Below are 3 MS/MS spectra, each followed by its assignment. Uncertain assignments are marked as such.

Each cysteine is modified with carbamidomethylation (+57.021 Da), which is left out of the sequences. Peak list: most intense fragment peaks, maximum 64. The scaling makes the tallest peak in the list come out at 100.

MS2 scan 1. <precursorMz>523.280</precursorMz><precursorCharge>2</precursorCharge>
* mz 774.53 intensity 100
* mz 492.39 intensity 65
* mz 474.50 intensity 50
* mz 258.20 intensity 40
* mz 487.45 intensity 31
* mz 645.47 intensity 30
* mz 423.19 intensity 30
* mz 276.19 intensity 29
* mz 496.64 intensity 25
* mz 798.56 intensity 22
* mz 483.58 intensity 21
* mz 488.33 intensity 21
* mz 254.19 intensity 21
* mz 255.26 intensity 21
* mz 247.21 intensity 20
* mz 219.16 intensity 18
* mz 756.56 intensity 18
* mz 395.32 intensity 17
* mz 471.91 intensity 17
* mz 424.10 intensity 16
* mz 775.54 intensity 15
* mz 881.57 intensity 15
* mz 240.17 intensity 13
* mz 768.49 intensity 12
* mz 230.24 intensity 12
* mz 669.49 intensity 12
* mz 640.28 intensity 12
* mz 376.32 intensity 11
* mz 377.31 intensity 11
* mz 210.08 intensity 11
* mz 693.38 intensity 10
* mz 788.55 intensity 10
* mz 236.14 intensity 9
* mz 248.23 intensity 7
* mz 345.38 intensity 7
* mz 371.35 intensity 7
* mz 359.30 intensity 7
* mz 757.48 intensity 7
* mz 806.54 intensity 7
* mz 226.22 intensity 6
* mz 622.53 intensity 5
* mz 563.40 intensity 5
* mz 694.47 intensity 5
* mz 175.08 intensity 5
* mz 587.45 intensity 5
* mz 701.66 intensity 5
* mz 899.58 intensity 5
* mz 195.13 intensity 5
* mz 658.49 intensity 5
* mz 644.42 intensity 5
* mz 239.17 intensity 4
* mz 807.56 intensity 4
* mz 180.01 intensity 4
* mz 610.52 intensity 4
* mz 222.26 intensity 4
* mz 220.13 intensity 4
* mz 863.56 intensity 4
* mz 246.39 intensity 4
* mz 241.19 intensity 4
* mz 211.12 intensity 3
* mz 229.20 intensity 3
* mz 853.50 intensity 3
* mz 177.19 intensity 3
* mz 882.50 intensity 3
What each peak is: b2-H2O (240.17); b2 (258.20); y5 (587.45); y7 (788.55); b7 (798.56); b8-H2O (881.57)
Candidate sequences:
1. EKSNEIPTK (more likely than not)
2. ETNEPVKTK (less likely)
More than one peptide fits the precursor and some of the fragments.

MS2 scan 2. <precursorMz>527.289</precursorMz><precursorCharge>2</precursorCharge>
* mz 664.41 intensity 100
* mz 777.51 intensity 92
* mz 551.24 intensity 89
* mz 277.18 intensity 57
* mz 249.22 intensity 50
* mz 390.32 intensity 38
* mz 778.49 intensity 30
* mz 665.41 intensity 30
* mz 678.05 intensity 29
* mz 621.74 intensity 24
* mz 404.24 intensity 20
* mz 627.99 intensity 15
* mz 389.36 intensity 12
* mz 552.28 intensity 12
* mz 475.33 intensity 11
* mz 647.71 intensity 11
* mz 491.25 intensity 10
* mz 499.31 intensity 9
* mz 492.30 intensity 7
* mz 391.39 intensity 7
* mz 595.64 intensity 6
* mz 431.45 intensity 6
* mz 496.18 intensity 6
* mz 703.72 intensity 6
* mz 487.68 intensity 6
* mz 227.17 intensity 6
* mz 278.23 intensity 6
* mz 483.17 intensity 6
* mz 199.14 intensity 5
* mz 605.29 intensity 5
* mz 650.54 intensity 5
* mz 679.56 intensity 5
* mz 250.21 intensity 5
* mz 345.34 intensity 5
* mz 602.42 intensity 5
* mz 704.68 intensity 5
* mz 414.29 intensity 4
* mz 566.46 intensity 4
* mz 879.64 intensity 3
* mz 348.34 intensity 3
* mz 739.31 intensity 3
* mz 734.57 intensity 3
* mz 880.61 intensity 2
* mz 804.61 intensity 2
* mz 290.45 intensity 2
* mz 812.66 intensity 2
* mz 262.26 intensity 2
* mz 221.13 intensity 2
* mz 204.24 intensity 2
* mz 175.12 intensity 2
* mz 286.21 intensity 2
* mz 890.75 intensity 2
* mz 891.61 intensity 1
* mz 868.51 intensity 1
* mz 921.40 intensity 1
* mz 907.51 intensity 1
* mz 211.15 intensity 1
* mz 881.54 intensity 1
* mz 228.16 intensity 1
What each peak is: a2 (249.22); b2 (277.18); y6++ (389.36); b3 (390.32); b3 iso1 (391.39); y3 (404.24); a4 (475.33); y4 (551.24); y4 iso1 (552.28); b5 (650.54); y5 (664.41); y5 iso1 (665.41); y6 (777.51); y6 iso1 (778.49); b7 (879.64); b7 iso1 (880.61)
Candidate sequences:
1. YLILFNDR (almost certain)
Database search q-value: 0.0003
Organism: Homo sapiens

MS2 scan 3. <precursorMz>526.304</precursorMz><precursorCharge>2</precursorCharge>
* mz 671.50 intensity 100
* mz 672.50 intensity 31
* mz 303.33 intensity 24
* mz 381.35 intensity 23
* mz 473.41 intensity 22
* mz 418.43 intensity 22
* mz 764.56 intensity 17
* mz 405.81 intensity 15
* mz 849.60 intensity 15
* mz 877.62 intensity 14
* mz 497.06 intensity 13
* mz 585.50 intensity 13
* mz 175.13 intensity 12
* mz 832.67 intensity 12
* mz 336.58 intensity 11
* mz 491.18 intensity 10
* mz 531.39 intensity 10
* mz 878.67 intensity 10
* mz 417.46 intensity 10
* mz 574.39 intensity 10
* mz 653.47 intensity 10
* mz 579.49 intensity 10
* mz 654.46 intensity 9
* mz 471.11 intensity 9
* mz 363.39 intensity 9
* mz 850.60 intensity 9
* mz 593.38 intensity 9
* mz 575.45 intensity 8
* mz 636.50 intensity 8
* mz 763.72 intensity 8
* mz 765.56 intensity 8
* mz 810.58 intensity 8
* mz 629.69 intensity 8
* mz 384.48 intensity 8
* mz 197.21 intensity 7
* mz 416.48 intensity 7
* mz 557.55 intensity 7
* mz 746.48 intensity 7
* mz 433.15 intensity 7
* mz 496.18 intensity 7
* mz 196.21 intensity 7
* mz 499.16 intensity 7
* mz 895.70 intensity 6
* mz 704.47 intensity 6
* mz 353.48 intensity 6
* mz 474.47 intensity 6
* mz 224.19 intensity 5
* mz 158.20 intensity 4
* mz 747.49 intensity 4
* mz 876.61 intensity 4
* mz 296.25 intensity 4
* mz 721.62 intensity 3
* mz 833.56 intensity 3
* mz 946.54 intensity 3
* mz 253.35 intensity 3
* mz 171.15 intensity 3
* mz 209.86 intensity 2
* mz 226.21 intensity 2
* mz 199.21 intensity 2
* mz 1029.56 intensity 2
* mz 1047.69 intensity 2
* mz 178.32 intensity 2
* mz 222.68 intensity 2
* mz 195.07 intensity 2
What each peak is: y1-NH3 (158.20); y1 (175.13); a2 (197.21); y6++ (336.58); a3 (353.48); b3-H2O (363.39); b3 (381.35); y3 (416.48); y8++ (471.11); y4 (473.41); y4 iso1 (474.47); y5 (574.39); b5 (579.49); b6 (636.50); y6-H2O (653.47); y6 (671.50); y6 iso1 (672.50); b7-H2O (746.48); b7 (764.56); b7 iso1 (765.56); y7-NH3 (810.58); a8 (849.60); b8 (877.62); b8 iso1 (878.67)
Candidate sequences:
1. (pyro)-QLRPTGQLR (almost certain)
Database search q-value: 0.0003
Organism: Homo sapiens

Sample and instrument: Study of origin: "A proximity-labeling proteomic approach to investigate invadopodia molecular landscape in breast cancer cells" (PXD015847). The material is from Homo sapiens. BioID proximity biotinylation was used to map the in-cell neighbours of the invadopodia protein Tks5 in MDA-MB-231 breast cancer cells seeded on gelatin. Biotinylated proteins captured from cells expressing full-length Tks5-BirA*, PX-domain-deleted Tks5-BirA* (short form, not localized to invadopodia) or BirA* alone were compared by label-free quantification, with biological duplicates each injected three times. Sample conditions: strain: MDA-MB-231; material: cells; extract: avidin pulldown of biotinylated proteins. Digestion of the proteins employed trypsin. The mass spectrometer was LTQ Orbitrap Velos. Fragment m/z values are accurate only to about 0.5.